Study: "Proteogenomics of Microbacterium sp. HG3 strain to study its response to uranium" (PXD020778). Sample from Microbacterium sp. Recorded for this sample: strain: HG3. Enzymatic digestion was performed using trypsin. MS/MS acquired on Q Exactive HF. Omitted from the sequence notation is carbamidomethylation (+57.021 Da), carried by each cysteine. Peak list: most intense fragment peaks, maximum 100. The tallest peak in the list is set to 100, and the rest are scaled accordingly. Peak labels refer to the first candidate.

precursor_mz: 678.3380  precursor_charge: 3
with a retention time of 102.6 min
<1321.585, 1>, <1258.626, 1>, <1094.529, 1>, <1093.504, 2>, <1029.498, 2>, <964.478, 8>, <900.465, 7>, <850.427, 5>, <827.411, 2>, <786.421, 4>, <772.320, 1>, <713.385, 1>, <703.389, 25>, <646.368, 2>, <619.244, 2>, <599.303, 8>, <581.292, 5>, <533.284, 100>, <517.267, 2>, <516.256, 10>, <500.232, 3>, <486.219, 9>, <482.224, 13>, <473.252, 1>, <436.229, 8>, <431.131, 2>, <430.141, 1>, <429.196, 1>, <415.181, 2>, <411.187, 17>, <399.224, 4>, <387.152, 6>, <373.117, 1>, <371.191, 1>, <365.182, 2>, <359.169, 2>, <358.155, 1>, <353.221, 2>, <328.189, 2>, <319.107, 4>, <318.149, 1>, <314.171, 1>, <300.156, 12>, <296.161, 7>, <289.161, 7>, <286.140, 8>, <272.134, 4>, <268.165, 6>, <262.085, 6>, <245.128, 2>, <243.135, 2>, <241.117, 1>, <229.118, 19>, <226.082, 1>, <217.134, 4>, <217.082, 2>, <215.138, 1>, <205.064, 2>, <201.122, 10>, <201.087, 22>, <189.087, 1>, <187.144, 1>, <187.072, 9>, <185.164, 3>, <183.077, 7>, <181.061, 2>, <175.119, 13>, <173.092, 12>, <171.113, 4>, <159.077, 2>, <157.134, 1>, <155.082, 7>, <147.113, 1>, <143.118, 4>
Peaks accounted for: 175.12 is y1; 289.16 is y2; 436.23 is y3; 533.28 is y4; 646.37 is y5; 703.39 is y6; 850.43 is y7; 964.48 is y8; 1093.50 is y9; 201.09 is b2; 314.17 is b3; 429.20 is b4; 500.23 is b5; 599.30 is b6; 827.41 is b8; 272.13 is y2-NH3; 516.26 is y4-NH3; 786.42 is y7-CH4SO; 900.47 is y8-CH4SO; 183.08 is b2-H2O; 296.16 is b3-H2O; 411.19 is b4-H2O; 482.22 is b5-H2O; 581.29 is b6-H2O; 173.09 is a2; 143.12 is int(AV-CO); 159.08 is int(DA-CO); 171.11 is int(AV); 187.07 is int(DA); 201.12 is int(ID-CO); 205.06 is int(M(+15.99)G); 215.14 is int(LE-CO); 217.13 is int(PF-CO); 229.12 is int(ID); 243.14 is int(LE); 245.13 is int(PF); 262.09 is int(NM(+15.99)); 268.17 is int(GLP); 286.14 is int(DAV); 300.16 is int(AID); 318.15 is int(M(+15.99)GL); 319.11 is int(NM(+15.99)G); 328.19 is int(VID); 359.17 is int(PFN); 371.19 is int(AIDA); 399.22 is int(IDAV)
Proposed sequence: EAIDAVIDLENM(+15.99)GLPFNR (prob. 99%)
Molecular formula: C88H141N23O30S
Calculated monoisotopic mass: 2031.9935 Da
Error: -0.7 ppm
Intensity explained: 87%
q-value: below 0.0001
Stretches of unproven order: E1-A2, I7-D8